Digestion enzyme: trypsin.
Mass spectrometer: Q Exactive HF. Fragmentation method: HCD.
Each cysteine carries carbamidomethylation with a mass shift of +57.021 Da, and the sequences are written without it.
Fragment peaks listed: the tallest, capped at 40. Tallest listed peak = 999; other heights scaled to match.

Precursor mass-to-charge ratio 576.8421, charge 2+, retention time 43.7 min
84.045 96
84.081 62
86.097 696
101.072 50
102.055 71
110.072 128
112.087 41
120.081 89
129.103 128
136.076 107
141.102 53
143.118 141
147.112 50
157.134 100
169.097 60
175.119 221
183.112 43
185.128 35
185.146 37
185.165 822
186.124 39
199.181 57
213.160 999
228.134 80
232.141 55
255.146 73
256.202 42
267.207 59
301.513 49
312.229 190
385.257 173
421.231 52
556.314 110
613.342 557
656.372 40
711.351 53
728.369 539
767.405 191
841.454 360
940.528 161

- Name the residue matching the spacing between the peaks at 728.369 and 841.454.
  The gap comes to 113.085. The residue that fits is leucine or isoleucine (L/I), residue mass 113.084.

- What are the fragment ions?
  175.119 y(1); 232.141 y(2); 613.342 y(6); 728.369 y(7); 841.454 y(8); 421.231 y(8)++; 940.528 y(9); 213.160 b(2); 312.229 b(3); 185.165 a(2); 228.134 int NL; 86.097 immonium L/I; 112.087 immonium R-NH3

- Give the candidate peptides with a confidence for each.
  VLVLN(deam)GPNLGR
Certainty: 0.99
Could also be: n/a